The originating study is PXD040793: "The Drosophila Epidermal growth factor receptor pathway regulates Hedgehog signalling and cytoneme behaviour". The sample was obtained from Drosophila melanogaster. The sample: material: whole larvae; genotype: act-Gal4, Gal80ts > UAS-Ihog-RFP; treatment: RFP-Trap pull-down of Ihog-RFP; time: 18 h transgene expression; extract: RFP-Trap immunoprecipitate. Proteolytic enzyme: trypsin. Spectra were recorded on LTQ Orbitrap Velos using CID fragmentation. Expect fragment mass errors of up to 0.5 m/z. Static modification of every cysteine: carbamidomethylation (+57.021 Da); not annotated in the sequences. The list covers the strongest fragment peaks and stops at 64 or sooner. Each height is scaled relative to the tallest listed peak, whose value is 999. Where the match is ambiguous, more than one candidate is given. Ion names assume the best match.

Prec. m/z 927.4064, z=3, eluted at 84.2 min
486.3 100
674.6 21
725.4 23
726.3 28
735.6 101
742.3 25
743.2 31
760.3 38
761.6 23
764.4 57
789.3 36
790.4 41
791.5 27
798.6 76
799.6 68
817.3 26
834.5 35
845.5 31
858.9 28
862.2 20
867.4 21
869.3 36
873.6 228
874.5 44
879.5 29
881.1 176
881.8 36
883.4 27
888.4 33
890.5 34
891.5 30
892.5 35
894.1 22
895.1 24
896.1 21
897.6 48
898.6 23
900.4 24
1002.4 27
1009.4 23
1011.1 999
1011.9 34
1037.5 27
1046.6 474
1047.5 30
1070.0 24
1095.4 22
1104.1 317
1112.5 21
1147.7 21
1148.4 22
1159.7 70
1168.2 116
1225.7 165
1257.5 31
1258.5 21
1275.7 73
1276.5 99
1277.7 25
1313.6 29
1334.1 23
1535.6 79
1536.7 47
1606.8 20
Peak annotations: y4 486.3, y12 2+ 735.6, b7-H2O 742.3, b7-NH3 743.2, b7 760.3, y6 764.4, y7 879.5, y14 2+ 881.1, y16 2+ 1011.1, y17 2+ 1046.6, y18 2+ 1104.1, y9-NH3 1112.5, y19 2+ 1168.2, y20 2+ 1225.7, y21 2+ 1276.5, y11 1313.6
Peptide matches:
- NDTDQDAPYYQRPSSYDYDPTLR - 0.99
Modified residues: none | Elemental formula: C120H170N32O45 | Calculated mass: 2779.1998 Da | Backbone bonds with an ion: 12 of 22 | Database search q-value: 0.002 | From protein: Interference hedgehog (ihog, Q9VM64) | Location: 791-813 | Protein's organism: Drosophila melanogaster | Neutral mass: 2779.197 Da